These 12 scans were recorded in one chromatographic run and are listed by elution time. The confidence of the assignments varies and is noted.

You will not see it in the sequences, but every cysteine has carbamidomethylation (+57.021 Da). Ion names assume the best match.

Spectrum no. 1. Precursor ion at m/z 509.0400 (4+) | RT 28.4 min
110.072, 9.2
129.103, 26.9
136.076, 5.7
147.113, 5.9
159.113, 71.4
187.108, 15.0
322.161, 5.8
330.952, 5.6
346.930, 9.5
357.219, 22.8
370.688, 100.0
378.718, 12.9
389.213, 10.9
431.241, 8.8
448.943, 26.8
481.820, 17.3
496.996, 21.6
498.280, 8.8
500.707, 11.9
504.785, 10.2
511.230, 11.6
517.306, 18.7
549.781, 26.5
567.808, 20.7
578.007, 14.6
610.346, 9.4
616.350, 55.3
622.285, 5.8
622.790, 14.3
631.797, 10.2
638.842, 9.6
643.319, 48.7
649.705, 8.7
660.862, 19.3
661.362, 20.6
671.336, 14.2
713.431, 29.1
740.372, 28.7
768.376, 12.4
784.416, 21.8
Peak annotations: 147.113 -> y1; 389.213 -> y3; 517.306 -> y4; 713.431 -> y6; 357.219 -> y6++; 578.007 -> y14+++; 616.350 -> y15+++; 187.108 -> b2; 660.862 -> b11++; 129.103 -> y1-H2O; 159.113 -> a2; 504.785 -> precursor-NH3++++; 136.076 -> imm Y; 661.362 -> b11++ isotope
ID: SVDWRKKGYVTPVKNQK (confidence 0.90)
PTMs: none; Cleavages seen: 6 of 16; Precursor neutral mass: 2032.131 Da

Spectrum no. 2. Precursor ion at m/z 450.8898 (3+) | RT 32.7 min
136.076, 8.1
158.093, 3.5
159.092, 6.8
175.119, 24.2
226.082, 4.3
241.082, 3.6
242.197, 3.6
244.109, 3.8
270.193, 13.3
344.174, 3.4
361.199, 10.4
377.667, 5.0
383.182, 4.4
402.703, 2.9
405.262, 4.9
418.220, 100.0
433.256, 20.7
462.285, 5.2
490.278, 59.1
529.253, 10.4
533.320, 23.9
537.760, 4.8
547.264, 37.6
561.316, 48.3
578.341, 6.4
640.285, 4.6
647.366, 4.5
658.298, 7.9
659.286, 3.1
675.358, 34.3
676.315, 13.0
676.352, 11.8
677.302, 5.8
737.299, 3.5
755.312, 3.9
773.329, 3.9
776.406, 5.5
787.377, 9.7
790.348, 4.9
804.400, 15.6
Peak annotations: 175.119 -> y1; 361.199 -> y2; 418.220 -> y3; 547.264 -> y4; 790.348 -> y6; 270.193 -> b2; 433.256 -> b3; 490.278 -> b4; 561.316 -> b5; 675.358 -> b6; 804.400 -> b7; 402.703 -> b7++; 158.093 -> y1-NH3; 344.174 -> y2-NH3; 529.253 -> y4-H2O; 658.298 -> y5-H2O; 659.286 -> y5-NH3; 773.329 -> y6-NH3; 787.377 -> b7-NH3; 242.197 -> a2; 405.262 -> a3; 462.285 -> a4; 533.320 -> a5; 647.366 -> a6; 776.406 -> a7; 244.109 -> internal-GW; 136.076 -> imm Y; 159.092 -> imm W
ID: RLYGANEEGWR (confidence 0.99)
PTMs: none; Cleavages seen: 9 of 10; Precursor neutral mass: 1349.648 Da

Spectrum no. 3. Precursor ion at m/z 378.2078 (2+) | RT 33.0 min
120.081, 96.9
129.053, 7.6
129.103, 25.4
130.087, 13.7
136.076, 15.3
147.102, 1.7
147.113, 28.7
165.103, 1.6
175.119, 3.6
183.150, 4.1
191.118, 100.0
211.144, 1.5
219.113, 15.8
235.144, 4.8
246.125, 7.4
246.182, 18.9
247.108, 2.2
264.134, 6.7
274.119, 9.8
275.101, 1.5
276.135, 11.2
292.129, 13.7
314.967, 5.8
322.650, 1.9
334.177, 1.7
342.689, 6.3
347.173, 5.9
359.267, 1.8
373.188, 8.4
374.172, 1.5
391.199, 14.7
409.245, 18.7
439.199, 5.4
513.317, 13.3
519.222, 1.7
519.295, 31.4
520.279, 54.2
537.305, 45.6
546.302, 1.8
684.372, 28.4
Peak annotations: 147.113 -> y1; 246.182 -> y2; 409.245 -> y3; 537.305 -> y4; 684.372 -> y5; 342.689 -> y5++; 219.113 -> b2; 347.173 -> b3; 129.103 -> y1-H2O; 130.087 -> y1-NH3; 519.295 -> y4-H2O; 520.279 -> y4-NH3; 334.177 -> y5-NH3++; 191.118 -> a2; 264.134 -> internal-QY-CO; 276.135 -> internal-FQ; 292.129 -> internal-QY; 391.199 -> internal-QYV; 439.199 -> internal-FQY; 120.081 -> imm F; 136.076 -> imm Y
ID: AFQYVK (confidence 0.98)
PTMs: none; Cleavages seen: 5 of 5; Precursor neutral mass: 754.401 Da

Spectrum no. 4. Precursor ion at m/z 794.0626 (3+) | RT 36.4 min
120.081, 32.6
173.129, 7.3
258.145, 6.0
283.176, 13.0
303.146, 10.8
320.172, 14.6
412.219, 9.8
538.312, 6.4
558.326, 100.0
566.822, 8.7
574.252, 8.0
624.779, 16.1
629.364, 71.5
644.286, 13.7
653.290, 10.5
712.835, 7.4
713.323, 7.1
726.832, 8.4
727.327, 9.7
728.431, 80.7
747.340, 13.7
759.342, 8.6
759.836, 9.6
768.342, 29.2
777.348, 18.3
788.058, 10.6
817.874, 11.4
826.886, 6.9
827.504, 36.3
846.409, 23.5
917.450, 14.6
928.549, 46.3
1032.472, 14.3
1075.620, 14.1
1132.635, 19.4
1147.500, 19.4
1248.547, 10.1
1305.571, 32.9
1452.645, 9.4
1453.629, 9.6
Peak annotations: 558.326 -> y5; 629.364 -> y6; 728.431 -> y7; 827.504 -> y8; 928.549 -> y9; 1075.620 -> y10; 538.312 -> y10++; 1132.635 -> y11; 566.822 -> y11++; 320.172 -> b2; 747.340 -> b6; 846.409 -> b7; 917.450 -> b8; 1032.472 -> b9; 1147.500 -> b10; 574.252 -> b10++; 1248.547 -> b11; 624.779 -> b11++; 1305.571 -> b12; 653.290 -> b12++; 1452.645 -> b13; 726.832 -> b13++; 777.348 -> b14++; 826.886 -> b15++; 258.145 -> y2-H2O; 303.146 -> b2-NH3; 644.286 -> b12-H2O++; 768.342 -> b14-H2O++; 817.874 -> b15-H2O++; 788.058 -> precursor-H2O+++; 283.176 -> internal-PGK; 412.219 -> internal-PGKE; 120.081 -> imm F; 727.327 -> b13++ isotope
ID: YRPENSVAN(deam)DTGFTVVAPGKEK (confidence 0.99)
PTMs: deamidation on N9; Cleavages seen: 13 of 21; Precursor neutral mass: 2379.166 Da

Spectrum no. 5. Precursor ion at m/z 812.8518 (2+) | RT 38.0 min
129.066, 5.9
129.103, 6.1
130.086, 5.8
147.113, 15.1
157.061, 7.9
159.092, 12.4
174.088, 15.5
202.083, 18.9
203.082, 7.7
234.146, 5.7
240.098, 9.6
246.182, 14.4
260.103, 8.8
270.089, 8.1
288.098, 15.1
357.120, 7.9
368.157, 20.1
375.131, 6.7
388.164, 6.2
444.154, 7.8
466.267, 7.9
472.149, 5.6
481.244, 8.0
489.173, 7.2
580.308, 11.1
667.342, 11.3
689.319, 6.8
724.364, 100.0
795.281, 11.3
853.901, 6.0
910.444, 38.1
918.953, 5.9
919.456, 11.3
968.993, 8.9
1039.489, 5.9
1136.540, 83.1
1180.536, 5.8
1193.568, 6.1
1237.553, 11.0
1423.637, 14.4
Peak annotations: 147.113 -> y1; 246.182 -> y2; 466.267 -> y4; 580.308 -> y5; 667.342 -> y6; 724.364 -> y7; 910.444 -> y8; 1039.489 -> y9; 1136.540 -> y10; 1193.568 -> y11; 489.173 -> b4; 129.103 -> y1-H2O; 130.086 -> y1-NH3; 472.149 -> b4-NH3; 174.088 -> internal-SN-CO; 202.083 -> internal-SN; 159.092 -> imm W
ID: (carb)-N(deam)SWGPEWGSNGYVK (confidence 0.99)
PTMs: carbamylation on the N-terminus and deamidation on N1; Cleavages seen: 10 of 13; Precursor neutral mass: 1623.689 Da

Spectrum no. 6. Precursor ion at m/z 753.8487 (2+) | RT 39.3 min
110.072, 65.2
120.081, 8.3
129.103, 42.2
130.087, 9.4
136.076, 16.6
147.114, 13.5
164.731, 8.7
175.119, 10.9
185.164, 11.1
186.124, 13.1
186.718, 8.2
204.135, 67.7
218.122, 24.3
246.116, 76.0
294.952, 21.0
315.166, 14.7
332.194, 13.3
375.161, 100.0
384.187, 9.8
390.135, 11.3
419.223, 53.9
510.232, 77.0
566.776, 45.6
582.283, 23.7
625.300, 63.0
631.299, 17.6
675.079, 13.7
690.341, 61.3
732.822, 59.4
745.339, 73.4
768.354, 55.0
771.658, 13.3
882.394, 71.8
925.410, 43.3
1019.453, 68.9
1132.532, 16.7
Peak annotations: 147.114 -> y1; 204.135 -> y2; 332.194 -> y3; 419.223 -> y4; 582.283 -> y5; 768.354 -> y7; 882.394 -> y8; 1019.453 -> y9; 510.232 -> y9++; 1132.532 -> y10; 566.776 -> y10++; 631.299 -> y11++; 129.103 -> y1-H2O; 130.087 -> y1-NH3; 186.124 -> y2-H2O; 315.166 -> y3-NH3; 110.072 -> imm H; 136.076 -> imm Y
ID: MIELHNGEYSQGK isolated at M+1 (confidence 0.90)
PTMs: none; Cleavages seen: 10 of 12; Precursor neutral mass: 1505.683 Da (M+1 peak)

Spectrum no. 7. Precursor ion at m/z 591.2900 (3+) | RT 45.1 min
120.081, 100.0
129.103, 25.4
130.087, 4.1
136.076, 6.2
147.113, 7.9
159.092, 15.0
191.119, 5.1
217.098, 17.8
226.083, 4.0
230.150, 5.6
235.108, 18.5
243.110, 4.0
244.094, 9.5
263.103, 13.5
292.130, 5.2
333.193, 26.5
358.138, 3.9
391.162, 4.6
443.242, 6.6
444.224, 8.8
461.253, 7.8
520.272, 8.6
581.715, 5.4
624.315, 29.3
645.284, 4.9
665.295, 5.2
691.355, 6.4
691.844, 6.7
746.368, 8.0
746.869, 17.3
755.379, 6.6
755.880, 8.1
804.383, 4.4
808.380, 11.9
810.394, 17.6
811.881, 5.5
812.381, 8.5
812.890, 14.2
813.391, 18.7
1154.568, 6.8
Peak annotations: 147.113 -> y1; 333.193 -> y2; 461.253 -> y3; 624.315 -> y4; 810.394 -> y5; 520.272 -> y7++; 1154.568 -> y8; 691.355 -> y10++; 755.379 -> y11++; 812.890 -> y12++; 263.103 -> b2; 391.162 -> b3; 129.103 -> y1-H2O; 130.087 -> y1-NH3; 443.242 -> y3-H2O; 444.224 -> y3-NH3; 746.368 -> y11-H2O++; 746.869 -> y11-NH3++; 235.108 -> a2; 230.150 -> internal-TK; 243.110 -> internal-QN; 244.094 -> internal-DQ; 292.130 -> internal-YQ; 358.138 -> internal-DQN; 120.081 -> imm F; 136.076 -> imm Y; 159.092 -> imm W; 755.880 -> y11++ isotope; 813.391 -> y12++ isotope
ID: FDQNLDTKWYQWK (confidence 0.90)
PTMs: none; Cleavages seen: 10 of 12; Precursor neutral mass: 1770.848 Da

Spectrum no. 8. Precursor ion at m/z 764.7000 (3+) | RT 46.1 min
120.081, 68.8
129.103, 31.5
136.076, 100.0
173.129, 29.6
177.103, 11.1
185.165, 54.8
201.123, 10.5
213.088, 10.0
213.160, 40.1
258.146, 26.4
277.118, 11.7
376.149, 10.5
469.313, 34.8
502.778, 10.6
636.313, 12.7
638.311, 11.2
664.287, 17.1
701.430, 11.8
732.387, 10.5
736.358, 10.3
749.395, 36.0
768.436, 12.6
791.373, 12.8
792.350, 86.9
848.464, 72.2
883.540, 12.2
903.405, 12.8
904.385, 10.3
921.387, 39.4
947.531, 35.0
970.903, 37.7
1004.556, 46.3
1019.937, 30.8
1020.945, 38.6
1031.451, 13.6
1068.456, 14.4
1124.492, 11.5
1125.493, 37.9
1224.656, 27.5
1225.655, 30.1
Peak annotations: 664.287 -> y6; 792.350 -> y8; 921.387 -> y9; 1068.456 -> y10; 1125.493 -> y11; 636.313 -> b6; 749.395 -> b7; 848.464 -> b8; 947.531 -> b9; 1004.556 -> b10; 502.778 -> b10++; 1224.656 -> b12; 129.103 -> y1-H2O; 185.165 -> internal-VL-CO; 213.160 -> internal-VL; 277.118 -> internal-FE; 120.081 -> imm F; 136.076 -> imm Y; 1225.655 -> b12 isotope
ID: NLDHGVLVVGYGFEGAN(deam)SNNSK (confidence 0.35); NLDHGVLVVGYGFEGANSN(deam)NSK (confidence 0.30); NLDHGVLVVGYGFEGANSNN(deam)SK (confidence 0.25)
Localization is not certain.
Precursor neutral mass: 2291.078 Da

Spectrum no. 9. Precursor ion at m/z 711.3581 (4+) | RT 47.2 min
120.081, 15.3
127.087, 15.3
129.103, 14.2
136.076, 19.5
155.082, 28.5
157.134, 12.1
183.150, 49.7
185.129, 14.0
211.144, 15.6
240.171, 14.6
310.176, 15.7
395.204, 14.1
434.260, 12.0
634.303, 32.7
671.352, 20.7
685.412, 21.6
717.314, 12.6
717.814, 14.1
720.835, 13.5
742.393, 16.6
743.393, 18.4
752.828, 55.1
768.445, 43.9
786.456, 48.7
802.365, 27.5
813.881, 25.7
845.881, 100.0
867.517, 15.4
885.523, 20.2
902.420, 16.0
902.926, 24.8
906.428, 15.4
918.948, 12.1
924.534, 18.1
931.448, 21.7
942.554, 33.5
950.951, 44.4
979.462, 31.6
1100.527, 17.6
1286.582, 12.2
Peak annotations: 310.176 -> y2; 1100.527 -> y9; 1286.582 -> y11; 717.314 -> y12++; 752.828 -> y13++; 802.365 -> y14++; 845.881 -> y15++; 902.420 -> y16++; 950.951 -> y17++; 634.303 -> y17+++; 979.462 -> y18++; 185.129 -> b2; 685.412 -> b7; 786.456 -> b8; 885.523 -> b9; 942.554 -> b10; 129.103 -> y1-H2O; 720.835 -> y13-CH4SO++; 813.881 -> y15-CH4SO++; 918.948 -> y17-CH4SO++; 768.445 -> b8-H2O; 867.517 -> b9-H2O; 434.260 -> b9-H2O++; 924.534 -> b10-H2O; 157.134 -> a2; 127.087 -> internal-GP-CO; 155.082 -> internal-GP; 183.150 -> internal-PI-CO; 211.144 -> internal-PI; 120.081 -> imm F; 136.076 -> imm Y; 717.814 -> y12++ isotope; 902.926 -> y16++ isotope
ID: ALMKAVATVGPISVAM(ox)DAGHSSFQFYK (confidence 0.99)
PTMs: oxidation on M16; Cleavages seen: 13 of 26; Precursor neutral mass: 2841.403 Da

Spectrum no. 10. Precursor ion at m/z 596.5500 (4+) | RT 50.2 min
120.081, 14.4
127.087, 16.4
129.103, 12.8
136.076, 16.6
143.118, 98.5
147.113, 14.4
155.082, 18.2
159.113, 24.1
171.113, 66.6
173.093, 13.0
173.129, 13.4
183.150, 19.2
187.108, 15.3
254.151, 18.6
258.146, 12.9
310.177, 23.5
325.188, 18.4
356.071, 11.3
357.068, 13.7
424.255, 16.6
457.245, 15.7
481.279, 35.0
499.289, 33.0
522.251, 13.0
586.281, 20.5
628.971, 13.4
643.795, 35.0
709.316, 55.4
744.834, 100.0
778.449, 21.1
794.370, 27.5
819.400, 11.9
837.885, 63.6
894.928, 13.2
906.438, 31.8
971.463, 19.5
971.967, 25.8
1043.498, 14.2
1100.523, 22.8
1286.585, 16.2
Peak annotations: 147.113 -> y1; 310.177 -> y2; 457.245 -> y3; 819.400 -> y6; 906.438 -> y7; 1043.498 -> y8; 522.251 -> y8++; 1100.523 -> y9; 586.281 -> y10++; 1286.585 -> y11; 643.795 -> y11++; 709.316 -> y12++; 744.834 -> y13++; 794.370 -> y14++; 837.885 -> y15++; 628.971 -> y17+++; 971.463 -> y18++; 171.113 -> b2; 499.289 -> b6; 129.103 -> y1-H2O; 325.188 -> b4-H2O; 424.255 -> b5-H2O; 481.279 -> b6-H2O; 778.449 -> b9-H2O; 143.118 -> a2; 127.087 -> internal-GP-CO; 155.082 -> internal-GP; 159.113 -> internal-SV-CO; 173.093 -> internal-AT; 187.108 -> internal-SV; 254.151 -> internal-VGP; 258.146 -> internal-TVG; 120.081 -> imm F; 136.076 -> imm Y; 971.967 -> y18++ isotope
ID: AVATVGPISVAMDAGHSSFQFYK (confidence 0.99)
PTMs: none; Cleavages seen: 16 of 22; Precursor neutral mass: 2382.171 Da

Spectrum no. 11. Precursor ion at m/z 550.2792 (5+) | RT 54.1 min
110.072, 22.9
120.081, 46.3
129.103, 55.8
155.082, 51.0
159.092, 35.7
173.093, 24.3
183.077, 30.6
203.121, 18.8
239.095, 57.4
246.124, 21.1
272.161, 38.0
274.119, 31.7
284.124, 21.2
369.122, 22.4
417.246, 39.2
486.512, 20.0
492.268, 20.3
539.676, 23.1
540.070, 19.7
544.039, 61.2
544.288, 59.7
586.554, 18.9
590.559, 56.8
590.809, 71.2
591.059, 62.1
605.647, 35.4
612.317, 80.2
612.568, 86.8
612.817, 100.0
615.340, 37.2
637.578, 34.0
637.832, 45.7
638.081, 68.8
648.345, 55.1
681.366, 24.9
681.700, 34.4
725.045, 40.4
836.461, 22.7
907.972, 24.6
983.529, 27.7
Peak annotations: 417.246 -> y3; 836.461 -> y7; 983.529 -> y8; 492.268 -> y8++; 615.340 -> y10++; 907.972 -> y15++; 605.647 -> y15+++; 648.345 -> y16+++; 681.366 -> y17+++; 725.045 -> y18+++; 183.077 -> b2-H2O; 284.124 -> b3-H2O; 173.093 -> a2; 110.072 -> imm H; 120.081 -> imm F; 159.092 -> imm W; 681.700 -> y17+++ isotope
ID: EATSWMVKAETFHFVFGSFKLER (confidence 0.90)
PTMs: none; Cleavages seen: 8 of 22; Precursor neutral mass: 2746.360 Da

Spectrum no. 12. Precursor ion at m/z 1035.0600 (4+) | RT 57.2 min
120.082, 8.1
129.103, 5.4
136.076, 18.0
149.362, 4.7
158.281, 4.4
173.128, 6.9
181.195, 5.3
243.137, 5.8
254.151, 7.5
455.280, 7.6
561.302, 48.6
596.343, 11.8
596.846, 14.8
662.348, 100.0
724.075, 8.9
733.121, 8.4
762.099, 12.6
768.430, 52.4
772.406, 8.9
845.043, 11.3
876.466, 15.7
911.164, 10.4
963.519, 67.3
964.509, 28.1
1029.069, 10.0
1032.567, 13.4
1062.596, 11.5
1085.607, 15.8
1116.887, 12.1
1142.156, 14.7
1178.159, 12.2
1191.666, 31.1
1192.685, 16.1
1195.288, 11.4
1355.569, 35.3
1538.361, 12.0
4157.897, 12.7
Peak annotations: 561.302 -> y5; 662.348 -> y6; 876.466 -> y8; 963.519 -> y9; 1062.596 -> y10; 1029.069 -> b19++; 1085.607 -> b20++; 724.075 -> b20+++; 1142.156 -> b21++; 911.164 -> b25+++; 136.076 -> imm Y
ID: AKNEPVDRPPVLLIANSQNILATYLSGAQVSTITPTSTR isolated at M+1 (confidence 0.40); AKNEPVDRPPVLLIANSQNILATYLSGAQ(deam)VSTITPTSTR (confidence 0.20); another sequence or form (confidence 0.40)
A deamidated peptide is hard to tell from a heavier isotope of the unmodified one.
Precursor neutral mass: 4136.211 Da (M+1 peak)

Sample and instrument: The sample comes from Homo sapiens. Protein cleavage by trypsin. For these spectra the fragmentation method was HCD.